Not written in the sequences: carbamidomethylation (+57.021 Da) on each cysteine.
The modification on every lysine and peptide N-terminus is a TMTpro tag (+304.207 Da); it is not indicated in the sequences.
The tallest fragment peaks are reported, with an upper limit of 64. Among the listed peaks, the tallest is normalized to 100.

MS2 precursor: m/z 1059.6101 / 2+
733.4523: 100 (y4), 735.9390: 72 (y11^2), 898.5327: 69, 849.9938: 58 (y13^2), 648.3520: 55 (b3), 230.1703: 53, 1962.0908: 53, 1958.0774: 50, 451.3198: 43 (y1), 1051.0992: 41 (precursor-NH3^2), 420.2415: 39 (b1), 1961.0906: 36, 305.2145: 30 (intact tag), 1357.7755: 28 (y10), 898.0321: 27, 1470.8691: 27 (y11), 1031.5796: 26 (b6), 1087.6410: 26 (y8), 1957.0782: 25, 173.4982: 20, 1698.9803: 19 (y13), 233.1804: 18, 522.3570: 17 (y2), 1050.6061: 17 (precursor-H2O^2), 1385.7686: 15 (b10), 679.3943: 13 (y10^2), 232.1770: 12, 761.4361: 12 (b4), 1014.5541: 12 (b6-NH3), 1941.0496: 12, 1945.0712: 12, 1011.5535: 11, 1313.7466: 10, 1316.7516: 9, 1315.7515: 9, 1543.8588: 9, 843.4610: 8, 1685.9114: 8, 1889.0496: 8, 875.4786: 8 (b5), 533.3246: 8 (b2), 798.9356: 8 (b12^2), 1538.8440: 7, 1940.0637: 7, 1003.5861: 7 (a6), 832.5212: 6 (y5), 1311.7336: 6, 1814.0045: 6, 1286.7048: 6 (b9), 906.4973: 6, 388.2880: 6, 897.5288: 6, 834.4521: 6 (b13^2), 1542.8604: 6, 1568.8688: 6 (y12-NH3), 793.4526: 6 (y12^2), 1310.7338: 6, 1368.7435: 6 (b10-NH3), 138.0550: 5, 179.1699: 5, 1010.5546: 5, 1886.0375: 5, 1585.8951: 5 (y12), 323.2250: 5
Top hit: DLDINRPGTVPNAK (prob. 99%)
Mods: only the fixed ones
Chemical formula: C80[13C]14H158N22[15N]4O28
Monoisotopic mass: 2117.2090 Da
Bond coverage: 10 of 13
Species: Rattus norvegicus
Order taken from the database: P7-T9, P11-N12

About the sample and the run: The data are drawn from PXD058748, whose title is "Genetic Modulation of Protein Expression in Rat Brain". The sample was taken from Rattus norvegicus. Sample details: material: whole brain. The digesting enzyme was trypsin. Instrument = Orbitrap Fusion; fragmentation = HCD.